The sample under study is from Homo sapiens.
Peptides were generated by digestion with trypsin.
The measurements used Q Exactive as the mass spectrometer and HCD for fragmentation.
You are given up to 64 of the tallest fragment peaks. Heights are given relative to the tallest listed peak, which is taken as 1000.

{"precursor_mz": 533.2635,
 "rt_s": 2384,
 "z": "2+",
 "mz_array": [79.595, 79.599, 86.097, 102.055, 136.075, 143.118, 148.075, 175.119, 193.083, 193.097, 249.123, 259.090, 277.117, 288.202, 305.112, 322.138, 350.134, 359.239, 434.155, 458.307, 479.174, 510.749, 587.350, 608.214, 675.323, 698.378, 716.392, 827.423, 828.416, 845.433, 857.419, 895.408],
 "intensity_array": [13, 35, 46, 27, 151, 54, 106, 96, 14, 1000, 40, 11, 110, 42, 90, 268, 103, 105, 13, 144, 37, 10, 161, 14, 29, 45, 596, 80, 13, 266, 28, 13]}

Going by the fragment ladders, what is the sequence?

Charge 2+ and m/z 533.2635 put the neutral mass of the precursor at 1064.512 Da.

Beginning at water plus a proton (19.018), read the y ions from the C-terminus:
y1 175.119: +156.101 = R
y2 288.202: +113.083 = L/I
y3 359.239: +71.037 = A
y4 458.307: +99.068 = V
y5 587.350: +129.043 = E
y6 716.392: +129.042 = E
y7 845.433: +129.041 = E
From the final y ion to the full peptide (MH+): 220.09 = Y with the terminal +57.02

b series, N-terminal residue first, counted from a proton (1.007):
b2 350.134: +349.127 = a gap that may be W + Y (this step gives no order)
b3 479.174: +129.040 = E
b4 608.214: +129.040 = E

We match the spectrum to [+57.0215]-YEEEVALR, calculated mass 1064.514 Da. The steps do not tell L from I, so the letters chosen there are not shown by the ladders.

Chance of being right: 0.85
Assignments: y1 175.119 | y2 288.202 | y3 359.239 | y4 458.307 | y5 587.350 | y6 716.392 | y7 845.433 | b2 350.134 | b3 479.174 | b4 608.214 | y6-H2O 698.378 | y7-H2O 827.423 | a1 193.097 | a2 322.138 | int EE 259.090 | imm L/I 86.097 | imm E 102.055 | imm Y 136.075